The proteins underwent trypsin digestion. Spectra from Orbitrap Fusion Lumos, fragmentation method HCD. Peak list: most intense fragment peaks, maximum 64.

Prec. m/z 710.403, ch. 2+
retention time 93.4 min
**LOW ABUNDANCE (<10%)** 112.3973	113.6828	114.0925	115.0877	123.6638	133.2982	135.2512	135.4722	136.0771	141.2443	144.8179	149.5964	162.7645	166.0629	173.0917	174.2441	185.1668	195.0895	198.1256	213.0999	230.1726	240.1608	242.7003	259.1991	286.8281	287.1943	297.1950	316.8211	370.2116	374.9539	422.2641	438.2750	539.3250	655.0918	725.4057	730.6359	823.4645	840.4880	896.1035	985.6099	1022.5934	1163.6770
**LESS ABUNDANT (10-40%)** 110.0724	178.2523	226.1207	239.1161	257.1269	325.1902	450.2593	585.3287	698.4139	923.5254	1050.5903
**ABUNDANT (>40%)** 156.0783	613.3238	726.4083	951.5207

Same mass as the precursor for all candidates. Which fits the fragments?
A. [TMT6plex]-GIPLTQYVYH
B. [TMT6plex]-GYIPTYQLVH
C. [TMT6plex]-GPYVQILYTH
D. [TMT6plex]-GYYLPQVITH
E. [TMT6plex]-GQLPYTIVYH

Selected: D, [TMT6plex]-GYYLPQVITH. b and y ions with a match: 2 for A, 3 for B, 4 for C, 11 for D and 2 for E.

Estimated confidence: high
Matched peaks:
156.0783: y1
257.1269: y2
370.2116: y3
287.1943: b1
450.2593: b2
613.3238: b3
726.4083: b4
823.4645: b5
951.5207: b6
1050.5903: b7
1163.6770: b8
239.1161: y2-H2O
259.1991: a1
422.2641: a2
585.3287: a3
698.4139: a4
923.5254: a6
1022.5934: a7
198.1256: internal-PQ-CO
226.1207: internal-PQ
325.1902: internal-PQV
438.2750: internal-LPQV
539.3250: internal-PQVIT
110.0724: imm H
136.0771: imm Y
230.1726: tag ion